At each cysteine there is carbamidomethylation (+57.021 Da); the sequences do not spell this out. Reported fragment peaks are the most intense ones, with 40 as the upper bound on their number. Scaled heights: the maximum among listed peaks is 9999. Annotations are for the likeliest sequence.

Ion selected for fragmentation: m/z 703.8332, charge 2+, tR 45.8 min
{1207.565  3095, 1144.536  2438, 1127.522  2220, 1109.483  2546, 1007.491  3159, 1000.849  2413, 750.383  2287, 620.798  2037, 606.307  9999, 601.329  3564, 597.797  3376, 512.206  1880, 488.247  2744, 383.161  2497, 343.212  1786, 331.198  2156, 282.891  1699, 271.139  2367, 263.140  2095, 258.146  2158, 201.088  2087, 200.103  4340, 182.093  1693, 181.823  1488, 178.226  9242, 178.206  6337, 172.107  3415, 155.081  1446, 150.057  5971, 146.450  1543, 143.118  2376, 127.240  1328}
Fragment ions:
- y1, 150.057
- a2, 172.107
- b2-H2O, 182.093
- b2, 200.103
- int. SGI, 258.146
- y2, 263.140
- b3, 271.139
- b4-NH3, 383.161
- int. K[GG]TSG, 488.247
- b5-NH3, 512.206
- b11-NH3++, 620.798
- y6, 750.383
- y8, 1007.491
- b10, 1144.536
- y10, 1207.565
Possible identities:
1. QAAEEQK[GG]TSGIM (confidence 0.99)
Modifications: a diglycine remnant of ubiquitin on K7 | Elemental formula: C56H95N17O23S | Monoisotopic mass: 1405.6507 Da | Precursor error: +0.8 ppm | Matched intensity: 43% | Bonds covered: 6 of 11 | From protein: Cytochrome c oxidase assembly protein COX14 (COX14, Q96I36) | Residues: 46-57 | Species: Homo sapiens | Observed mass: 1405.652 Da

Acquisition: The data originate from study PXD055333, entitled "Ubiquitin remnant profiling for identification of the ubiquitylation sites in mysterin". Derived from Homo sapiens. Proteins were proteolysed with trypsin. Peptides were fragmented with HCD and the spectra were recorded on Orbitrap Fusion Lumos.